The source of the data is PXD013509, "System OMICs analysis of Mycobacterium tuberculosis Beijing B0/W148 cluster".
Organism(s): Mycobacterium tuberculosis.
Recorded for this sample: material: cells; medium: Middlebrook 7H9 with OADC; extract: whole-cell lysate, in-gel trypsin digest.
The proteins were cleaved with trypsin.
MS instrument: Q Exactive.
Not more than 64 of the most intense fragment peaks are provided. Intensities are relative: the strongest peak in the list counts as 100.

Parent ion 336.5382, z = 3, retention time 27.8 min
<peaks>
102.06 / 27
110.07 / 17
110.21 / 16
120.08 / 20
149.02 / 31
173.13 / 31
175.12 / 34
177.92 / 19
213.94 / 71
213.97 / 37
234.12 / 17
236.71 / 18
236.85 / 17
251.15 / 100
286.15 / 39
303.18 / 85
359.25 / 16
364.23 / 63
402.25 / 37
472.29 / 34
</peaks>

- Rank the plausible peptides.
  LHILEVQR
Estimated probability: 99%
Alternatives: none found

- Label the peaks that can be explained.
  {"251.15": "b2", "303.18": "y2", "364.23": "b3", "286.15": "y2-NH3", "402.25": "y3", "175.12": "y1", "102.06": "immonium E", "110.07": "immonium H"}

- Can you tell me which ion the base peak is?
  The peak at m/z 251.15 comes from b2, that is, the first 2 residues (LH), charge 1+.

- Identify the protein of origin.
  1,4-dihydroxy-2-naphthoyl-CoA synthase (menB, P9WNP5), residues 134 to 141.

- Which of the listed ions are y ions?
  y1, y2 and y3.